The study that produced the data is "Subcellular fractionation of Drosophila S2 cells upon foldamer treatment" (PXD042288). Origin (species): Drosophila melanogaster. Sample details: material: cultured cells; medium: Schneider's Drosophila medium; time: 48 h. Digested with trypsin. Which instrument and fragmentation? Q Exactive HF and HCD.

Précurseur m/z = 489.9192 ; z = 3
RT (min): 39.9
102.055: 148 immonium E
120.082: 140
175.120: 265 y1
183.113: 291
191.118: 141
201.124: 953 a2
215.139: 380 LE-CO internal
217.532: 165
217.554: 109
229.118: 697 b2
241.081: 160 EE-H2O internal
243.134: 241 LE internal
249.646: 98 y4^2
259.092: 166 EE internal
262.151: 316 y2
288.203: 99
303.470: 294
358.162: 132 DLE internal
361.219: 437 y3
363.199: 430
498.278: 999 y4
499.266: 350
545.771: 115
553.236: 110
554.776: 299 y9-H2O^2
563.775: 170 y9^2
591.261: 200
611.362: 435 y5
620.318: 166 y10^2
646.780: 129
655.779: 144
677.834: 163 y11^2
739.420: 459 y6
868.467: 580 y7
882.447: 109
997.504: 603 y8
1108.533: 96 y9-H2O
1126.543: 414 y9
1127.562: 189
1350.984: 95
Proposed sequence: IDLEEEQIHVSR
Posterior probability: 99%
Other possibilities: -
Modifications: none
Elemental formula: C62H102N18O23
Theoretical neutral mass: 1466.7365 Da
Error: -0.5 ppm
Share of listed intensity explained: 73%
From protein: Twinfilin (twf, Q9VFM9)
Protein positions: 205-216
Protein's organism: Drosophila melanogaster
Measured neutral mass: 1466.736 Da